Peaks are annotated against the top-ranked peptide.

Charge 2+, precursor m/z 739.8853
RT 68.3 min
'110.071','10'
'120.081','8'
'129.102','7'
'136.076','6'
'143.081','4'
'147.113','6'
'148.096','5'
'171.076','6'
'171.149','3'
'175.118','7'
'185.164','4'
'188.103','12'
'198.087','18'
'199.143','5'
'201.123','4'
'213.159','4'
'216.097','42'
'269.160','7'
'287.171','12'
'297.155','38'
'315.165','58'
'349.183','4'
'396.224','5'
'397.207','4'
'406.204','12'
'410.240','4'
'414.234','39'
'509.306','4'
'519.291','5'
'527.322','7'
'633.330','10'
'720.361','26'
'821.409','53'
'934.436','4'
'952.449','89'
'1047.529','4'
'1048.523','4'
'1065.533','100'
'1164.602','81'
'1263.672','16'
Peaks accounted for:
mz,ion
175.118,y(1) +R
349.183,y(3) +SS
406.204,y(4) +G
519.291,y(5) +L
633.330,y(6) +N
720.361,y(7) +S
821.409,y(8) +T
952.449,y(9) +M
1065.533,y(10) +I
1164.602,y(11) +V
1263.672,y(12) +V
216.097,b(2) +NT
315.165,b(3) +V
414.234,b(4) +V
527.322,b(5) +I
934.436,y(9)-H2O
1047.529,y(10)-H2O
198.087,b(2)-H2O
297.155,b(3)-H2O
396.224,b(4)-H2O
397.207,b(4)-NH3
509.306,b(5)-H2O
188.103,a(2)
287.171,a(3)
171.149,int. VV-CO
185.164,int. VI-CO
199.143,int. VV
201.123,int. TV
213.159,int. VI
Plausible peptides:
1. NTVVIMTSNLGSSR: very strong, 99%
Calculated monoisotopic mass: 1477.7559 Da | Mass error: +0.1 ppm | Cleavages seen: 11 of 13 | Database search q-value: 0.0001 | Source protein: Chaperone protein ClpB (clpB, Q9KU18) | Location: 711-724 | Protein's organism: Vibrio cholerae

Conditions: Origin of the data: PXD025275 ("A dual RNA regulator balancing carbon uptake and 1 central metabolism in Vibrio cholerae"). The sample was obtained from Vibrio cholerae O1 biovar El Tor str. N16961. Sample details: material: cell lysate immunoprecipitate; genotype: wild type with empty vector control; treatment: anti-FLAG pull-down; medium: LB; time: mid-log phase. Proteolysis was carried out with trypsin. Spectra were recorded on Q Exactive Plus using HCD fragmentation.